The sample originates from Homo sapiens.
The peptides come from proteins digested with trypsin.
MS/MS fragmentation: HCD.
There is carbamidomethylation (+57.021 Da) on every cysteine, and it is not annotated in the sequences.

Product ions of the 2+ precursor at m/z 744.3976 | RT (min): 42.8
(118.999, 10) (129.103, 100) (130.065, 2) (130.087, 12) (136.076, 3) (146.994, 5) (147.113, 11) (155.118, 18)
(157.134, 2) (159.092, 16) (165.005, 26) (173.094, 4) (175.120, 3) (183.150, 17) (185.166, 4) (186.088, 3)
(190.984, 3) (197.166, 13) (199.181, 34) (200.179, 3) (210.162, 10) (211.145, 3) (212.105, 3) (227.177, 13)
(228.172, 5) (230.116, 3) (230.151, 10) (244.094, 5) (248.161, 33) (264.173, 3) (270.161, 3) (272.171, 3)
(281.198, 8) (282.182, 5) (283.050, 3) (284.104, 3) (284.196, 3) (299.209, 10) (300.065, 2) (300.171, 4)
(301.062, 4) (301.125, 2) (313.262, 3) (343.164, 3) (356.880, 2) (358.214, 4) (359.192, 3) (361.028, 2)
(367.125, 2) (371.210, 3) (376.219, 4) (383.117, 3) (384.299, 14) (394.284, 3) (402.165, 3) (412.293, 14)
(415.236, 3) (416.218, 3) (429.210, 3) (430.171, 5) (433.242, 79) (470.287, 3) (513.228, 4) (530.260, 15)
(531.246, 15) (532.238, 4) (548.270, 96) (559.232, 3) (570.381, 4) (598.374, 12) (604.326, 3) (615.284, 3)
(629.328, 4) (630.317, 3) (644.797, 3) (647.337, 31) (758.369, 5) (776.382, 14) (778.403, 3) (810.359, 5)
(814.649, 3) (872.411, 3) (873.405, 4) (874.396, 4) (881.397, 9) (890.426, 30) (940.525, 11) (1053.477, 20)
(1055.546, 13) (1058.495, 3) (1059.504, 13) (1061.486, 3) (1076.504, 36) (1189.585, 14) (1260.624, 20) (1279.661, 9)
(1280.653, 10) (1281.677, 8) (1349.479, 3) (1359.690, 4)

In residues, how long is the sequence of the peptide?
The peptide has 13 residues.

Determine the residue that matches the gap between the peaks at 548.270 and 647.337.
The spacing comes out at 99.067. That corresponds to valine (V), residue mass 99.068.

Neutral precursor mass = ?
Applying (m/z − 1.00728) × 2 yields 1486.781 Da.

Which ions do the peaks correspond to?
y1 +K (147.113); y2 +T (248.161); y3 +Q (376.219); y4 +G (433.242); y5 +D (548.270); y6 +V (647.337); y7 +E (776.382); y8 +N (890.426); y9 +W (1076.504); y10 +L (1189.585); y11 +A (1260.624); y12 +V (1359.690); b2 +KV (228.172); b3 +A (299.209); b4 +L (412.293); b5 +W (598.374); b8 +NEV (940.525); b9 +D (1055.546); y1-H2O (129.103); y1-NH3 (130.087); y2-H2O (230.151); y3-H2O (358.214); y3-NH3 (359.192); y4-H2O (415.236); y4-NH3 (416.218); y5-H2O (530.260); y5-NH3 (531.246); y6-H2O (629.328); y6-NH3 (630.317); y7-H2O (758.369); y8-H2O (872.411); y8-NH3 (873.405); y9-H2O (1058.495); b2-H2O (210.162); b2-NH3 (211.145); b3-H2O (281.198); b3-NH3 (282.182); b4-H2O (394.284); a2 (200.179); a4 (384.299); a5 (570.381); int(GQ) (186.088); int(QT-H2O) (212.105); int(QT) (230.116); int(NE) (244.094); int(VAL) (284.196); int(LW) (300.171); int(NEV) (343.164); int(ALW) (371.210); int(DGQT) (402.165); int(WNE) (430.171); imm. W (159.092)

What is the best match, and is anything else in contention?
KVALWNEVDGQTK 99%

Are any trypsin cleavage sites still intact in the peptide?
1, on the C-terminal side of K1.

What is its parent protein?
WD repeat-containing protein 44 (WDR44, Q5JSH3), residues 681 to 693.